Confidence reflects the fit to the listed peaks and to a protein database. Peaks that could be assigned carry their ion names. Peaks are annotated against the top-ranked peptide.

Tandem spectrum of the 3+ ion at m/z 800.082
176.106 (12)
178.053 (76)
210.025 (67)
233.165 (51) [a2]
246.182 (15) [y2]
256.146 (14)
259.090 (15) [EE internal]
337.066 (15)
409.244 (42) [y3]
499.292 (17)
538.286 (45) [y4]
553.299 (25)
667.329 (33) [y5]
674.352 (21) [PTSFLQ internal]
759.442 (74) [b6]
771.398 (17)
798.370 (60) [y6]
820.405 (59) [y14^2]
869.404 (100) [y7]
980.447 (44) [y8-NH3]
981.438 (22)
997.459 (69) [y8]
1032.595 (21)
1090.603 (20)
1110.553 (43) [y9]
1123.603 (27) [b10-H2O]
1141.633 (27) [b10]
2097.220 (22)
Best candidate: FIKIEQPPTSFLQAMEEYVK (near certain)
Modifications: none
Formula: C112H172N24O32S
Matched intensity: 69%
Measured neutral mass: 2397.224 Da
Residues whose order the peaks leave open: F1-Q6, P7-S10, V19-K20

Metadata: Source species: Arabidopsis thaliana. Conditions of this sample: strain: Col-0; material: seedlings; time: 2 weeks old. Digestion was done with trypsin. Instrument used: Q Exactive. Fragmentation used: HCD.